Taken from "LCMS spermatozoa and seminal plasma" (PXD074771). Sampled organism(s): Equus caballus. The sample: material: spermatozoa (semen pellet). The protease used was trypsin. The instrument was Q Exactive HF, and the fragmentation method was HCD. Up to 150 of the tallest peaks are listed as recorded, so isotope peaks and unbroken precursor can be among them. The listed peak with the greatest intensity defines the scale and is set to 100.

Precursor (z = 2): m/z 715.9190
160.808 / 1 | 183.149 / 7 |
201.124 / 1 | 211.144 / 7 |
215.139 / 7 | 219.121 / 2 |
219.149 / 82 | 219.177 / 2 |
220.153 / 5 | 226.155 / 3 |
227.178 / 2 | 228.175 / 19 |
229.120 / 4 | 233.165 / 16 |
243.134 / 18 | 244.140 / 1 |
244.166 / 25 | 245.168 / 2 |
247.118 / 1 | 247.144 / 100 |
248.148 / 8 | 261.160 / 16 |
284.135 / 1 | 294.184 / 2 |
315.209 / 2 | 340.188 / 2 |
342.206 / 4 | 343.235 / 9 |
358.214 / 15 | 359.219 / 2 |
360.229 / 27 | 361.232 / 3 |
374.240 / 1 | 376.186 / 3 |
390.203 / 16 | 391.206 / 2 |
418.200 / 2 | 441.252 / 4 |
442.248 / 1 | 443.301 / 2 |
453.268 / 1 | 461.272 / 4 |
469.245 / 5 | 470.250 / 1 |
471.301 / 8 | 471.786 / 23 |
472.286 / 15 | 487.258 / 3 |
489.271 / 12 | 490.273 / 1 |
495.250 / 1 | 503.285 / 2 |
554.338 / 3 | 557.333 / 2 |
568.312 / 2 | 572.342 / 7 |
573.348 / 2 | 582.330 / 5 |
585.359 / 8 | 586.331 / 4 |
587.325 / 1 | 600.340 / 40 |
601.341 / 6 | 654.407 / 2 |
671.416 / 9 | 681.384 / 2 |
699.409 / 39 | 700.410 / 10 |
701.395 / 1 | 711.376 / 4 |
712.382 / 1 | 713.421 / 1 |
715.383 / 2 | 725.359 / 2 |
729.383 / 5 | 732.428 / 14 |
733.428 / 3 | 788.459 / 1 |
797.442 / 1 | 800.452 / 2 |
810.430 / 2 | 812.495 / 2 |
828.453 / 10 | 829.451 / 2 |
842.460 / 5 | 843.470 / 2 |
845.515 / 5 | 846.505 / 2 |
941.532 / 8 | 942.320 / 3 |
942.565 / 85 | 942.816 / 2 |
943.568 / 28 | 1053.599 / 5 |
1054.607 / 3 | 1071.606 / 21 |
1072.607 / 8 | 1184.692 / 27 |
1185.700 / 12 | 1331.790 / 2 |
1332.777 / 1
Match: VFLEPLFLEVPK
Match confidence: 99%
Competing matches: none
Modifications: none | Error: +0.9 ppm | Bond coverage: 8 of 11 | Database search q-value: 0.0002 | Species: Equus caballus | Neutral mass: 1429.823 Da
Peak identities:
183.149 internal-PL-CO
201.124 internal-EV-CO
211.144 internal-PL
215.139 internal-LE-CO
219.149 a2
220.153 a2 isotope
226.155 y2-H2O
229.120 internal-EV
233.165 internal-FL-CO
243.134 internal-LE
244.140 internal-LE isotope
244.166 y2
245.168 y2 isotope
247.144 b2
248.148 b2 isotope
261.160 internal-FL
340.188 internal-LEP
343.235 y3
358.214 internal-PLF
359.219 internal-PLF isotope
360.229 b3
361.232 b3 isotope
390.203 internal-FLE
391.206 internal-FLE isotope
453.268 internal-LEPL
471.786 y8++
472.286 y8++ isotope
487.258 internal-FLEP
489.271 b4
490.273 b4 isotope
503.285 internal-LFLE
568.312 b5-H2O
585.359 y5
600.340 internal-PLFLE
601.341 internal-PLFLE isotope
671.416 a6
699.409 b6
700.410 b6 isotope
732.428 y6
733.428 y6 isotope
845.515 y7
942.565 y8
943.568 y8 isotope
1053.599 y9-H2O
1054.607 y9-H2O isotope
1071.606 y9
1072.607 y9 isotope
1184.692 y10
1185.700 y10 isotope